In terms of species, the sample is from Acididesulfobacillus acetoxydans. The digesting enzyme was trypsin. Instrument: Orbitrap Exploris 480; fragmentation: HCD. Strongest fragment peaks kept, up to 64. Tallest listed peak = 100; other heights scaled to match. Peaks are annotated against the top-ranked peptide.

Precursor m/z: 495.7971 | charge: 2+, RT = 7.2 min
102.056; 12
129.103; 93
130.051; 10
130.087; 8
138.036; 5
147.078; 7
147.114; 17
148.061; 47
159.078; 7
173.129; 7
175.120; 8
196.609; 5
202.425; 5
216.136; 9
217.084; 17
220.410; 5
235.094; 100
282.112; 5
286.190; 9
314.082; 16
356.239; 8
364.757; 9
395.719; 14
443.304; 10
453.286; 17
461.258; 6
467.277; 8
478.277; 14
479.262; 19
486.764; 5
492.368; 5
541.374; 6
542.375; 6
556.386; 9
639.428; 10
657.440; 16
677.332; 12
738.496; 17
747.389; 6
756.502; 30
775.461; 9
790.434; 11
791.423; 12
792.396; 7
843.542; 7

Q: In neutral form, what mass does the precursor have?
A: 989.580 Da, the result of (m/z minus 1.00728) times 2.

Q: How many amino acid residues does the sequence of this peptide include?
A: It contains 9 residues.

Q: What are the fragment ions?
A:
  148.061 y1
  235.094 y2
  775.461 y7
  216.136 b2
  443.304 b4
  556.386 b5
  657.440 b6
  756.502 b7
  843.542 b8
  130.051 y1-18
  217.084 y2-18
  639.428 b6-18
  738.496 b7-18
  102.056 imm E

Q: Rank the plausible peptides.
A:
#1 SKKVLTVSE, 99%

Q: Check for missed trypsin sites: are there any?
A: Missed after K2 and K3; count 2.

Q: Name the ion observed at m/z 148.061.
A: m/z 148.061: y1, the last residue (E), charge 1+.

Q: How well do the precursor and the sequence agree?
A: Against the calculated m/z of 495.7951, the error is +4.0 ppm.

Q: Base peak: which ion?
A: The peak at m/z 235.094 is the ion y2, which here means the last 2 residues (SE), charge 1+.